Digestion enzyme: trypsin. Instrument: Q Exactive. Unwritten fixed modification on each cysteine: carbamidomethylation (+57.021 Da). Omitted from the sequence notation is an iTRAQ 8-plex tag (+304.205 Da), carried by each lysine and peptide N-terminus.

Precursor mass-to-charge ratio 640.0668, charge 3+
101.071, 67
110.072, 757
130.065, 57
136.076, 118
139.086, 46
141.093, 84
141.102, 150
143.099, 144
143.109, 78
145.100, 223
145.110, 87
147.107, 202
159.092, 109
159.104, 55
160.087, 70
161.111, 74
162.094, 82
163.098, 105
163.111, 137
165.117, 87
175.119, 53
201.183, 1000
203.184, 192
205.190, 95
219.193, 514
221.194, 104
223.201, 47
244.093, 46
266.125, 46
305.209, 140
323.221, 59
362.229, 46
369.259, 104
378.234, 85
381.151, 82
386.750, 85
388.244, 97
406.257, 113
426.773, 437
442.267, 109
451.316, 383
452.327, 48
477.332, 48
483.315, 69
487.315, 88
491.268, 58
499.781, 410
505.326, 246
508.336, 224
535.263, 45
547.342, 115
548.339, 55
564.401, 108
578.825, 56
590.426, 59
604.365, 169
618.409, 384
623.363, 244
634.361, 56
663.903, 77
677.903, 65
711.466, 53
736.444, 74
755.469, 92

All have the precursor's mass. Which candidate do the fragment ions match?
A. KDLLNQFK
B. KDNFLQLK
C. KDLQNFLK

Choice C, KDLQNFLK. Matches among the b and y ions: 4 for A, 5 for B and 9 for C.

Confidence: 0.99
Annotated peaks: 451.316 [y(1) +K] | 564.401 [y(2) +L] | 711.466 [y(3) +F] | 369.259 [b(1)(2+) +K] | 426.773 [b(2)(2+) +D] | 483.315 [b(3)(2+) +L] | 547.342 [b(4)(2+) +Q] | 604.365 [b(5)(2+) +N] | 677.903 [b(6)(2+) +F] | 101.071 [immonium Q]